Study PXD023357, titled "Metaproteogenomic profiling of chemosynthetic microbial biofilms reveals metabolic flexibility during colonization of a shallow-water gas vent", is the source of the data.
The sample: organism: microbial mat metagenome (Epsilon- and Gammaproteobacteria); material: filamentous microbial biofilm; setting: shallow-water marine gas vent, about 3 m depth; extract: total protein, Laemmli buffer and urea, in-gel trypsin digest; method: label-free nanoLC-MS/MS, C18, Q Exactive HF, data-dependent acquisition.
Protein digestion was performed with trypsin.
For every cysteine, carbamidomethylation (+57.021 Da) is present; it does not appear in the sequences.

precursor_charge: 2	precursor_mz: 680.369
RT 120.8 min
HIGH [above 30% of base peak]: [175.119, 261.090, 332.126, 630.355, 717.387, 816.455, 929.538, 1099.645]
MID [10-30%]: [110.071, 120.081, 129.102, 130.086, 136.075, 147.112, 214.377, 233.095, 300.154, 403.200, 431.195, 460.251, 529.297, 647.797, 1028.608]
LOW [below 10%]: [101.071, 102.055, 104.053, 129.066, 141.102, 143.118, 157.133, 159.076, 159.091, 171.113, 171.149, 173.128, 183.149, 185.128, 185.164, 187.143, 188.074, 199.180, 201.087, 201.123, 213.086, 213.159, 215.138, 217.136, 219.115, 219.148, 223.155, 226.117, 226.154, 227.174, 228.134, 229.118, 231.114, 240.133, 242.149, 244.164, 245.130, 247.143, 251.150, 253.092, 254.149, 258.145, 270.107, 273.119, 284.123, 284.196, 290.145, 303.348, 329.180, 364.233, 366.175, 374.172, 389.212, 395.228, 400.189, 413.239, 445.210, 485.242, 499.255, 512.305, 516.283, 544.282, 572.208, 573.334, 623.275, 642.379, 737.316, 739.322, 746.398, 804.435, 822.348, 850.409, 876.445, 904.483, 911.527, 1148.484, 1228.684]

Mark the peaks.
175.119 is y1 +R, 290.145 is y2 +D, 389.212 is y3 +V, 460.251 is y4 +A, 573.334 is y5 +I, 630.355 is y6 +G, 717.387 is y7 +S, 816.455 is y8 +V, 929.538 is y9 +L, 1028.608 is y10 +V, 1099.645 is y11 +A, 1228.684 is y12 +E, 261.090 is b2 +ME, 332.126 is b3 +A, 431.195 is b4 +V, 544.282 is b5 +L, 273.119 is y2-NH3, 911.527 is y9-H2O, 233.095 is a2, 403.200 is a4, 516.283 is a5, 143.118 is int. AV-CO, 157.133 is int. IA-CO, 171.113 is int. AV, 185.128 is int. IA, 185.164 is int. VL-CO, 201.087 is int. EA, 213.159 is int. VL, 240.133 is int. SGI-H2O, 242.149 is int. GIA, 258.145 is int. SGI, 284.196 is int. AVL, 300.154 is int. EAV, 329.180 is int. SGIA, 413.239 is int. EAVL, 102.055 is Imm-E, 104.053 is Imm-M

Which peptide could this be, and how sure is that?
MEAVLVSGIAVDR
How sure: confident

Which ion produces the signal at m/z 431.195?
The peak at m/z 431.195 belongs to b4, i.e. the first 4 residues (MEAV), charge 1+.

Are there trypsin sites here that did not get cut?
Missed cleavages: none.

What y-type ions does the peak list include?
y1, y2, y3, y4, y5, y6, y7, y8, y9, y10, y11 and y12.

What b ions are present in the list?
b2, b3, b4 and b5.